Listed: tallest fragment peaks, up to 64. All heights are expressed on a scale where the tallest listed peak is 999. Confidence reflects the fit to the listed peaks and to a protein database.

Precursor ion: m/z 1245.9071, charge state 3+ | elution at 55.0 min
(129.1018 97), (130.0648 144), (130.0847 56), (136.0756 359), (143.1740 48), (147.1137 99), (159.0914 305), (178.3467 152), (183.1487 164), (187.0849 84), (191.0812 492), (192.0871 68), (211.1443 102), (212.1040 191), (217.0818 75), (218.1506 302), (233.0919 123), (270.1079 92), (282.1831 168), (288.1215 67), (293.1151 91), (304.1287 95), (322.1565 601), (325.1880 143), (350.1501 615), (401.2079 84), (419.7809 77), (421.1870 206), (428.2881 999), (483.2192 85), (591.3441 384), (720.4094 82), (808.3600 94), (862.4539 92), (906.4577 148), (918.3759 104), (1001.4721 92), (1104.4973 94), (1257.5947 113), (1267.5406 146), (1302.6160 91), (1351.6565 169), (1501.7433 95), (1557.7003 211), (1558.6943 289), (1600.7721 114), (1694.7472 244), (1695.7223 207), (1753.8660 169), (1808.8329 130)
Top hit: YWASELQNSVAYEC[+57.0215]VQLHGGWGYMWEYPIAK [0.90]
Modified residues: carbamidomethylation on C14
Monoisotopic mass: 3734.6963 Da
Protein: Long-chain specific acyl-CoA dehydrogenase, mitochondrial (Acadl, P51174)
Location: 370-400
Protein's organism: Mus musculus
Peak annotations: 129.1018 -> y1-H2O, 130.0847 -> y1-NH3, 136.0756 -> Imm-Y, 147.1137 -> y1, 159.0914 -> Imm-W, 183.1487 -> int(PI-CO), 211.1443 -> int(PI), 217.0818 -> int(SE), 218.1506 -> y2, 282.1831 -> int(PIA), 293.1151 -> int(YE), 322.1565 -> a2, 350.1501 -> b2, 421.1870 -> b3, 428.2881 -> y4, 591.3441 -> y5, 906.4577 -> y7, 1257.5947 -> y10, 1557.7003 -> y13, 1558.6943 -> y13 13C, 1694.7472 -> y14

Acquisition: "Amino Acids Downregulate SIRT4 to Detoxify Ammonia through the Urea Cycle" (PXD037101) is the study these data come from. organism=Mus musculus. The sample: material: liver; extract: carbamyl-lysine peptide immunoenrichment. Digestion protease: trypsin. Fragmentation: HCD; instrument: Orbitrap Fusion Lumos.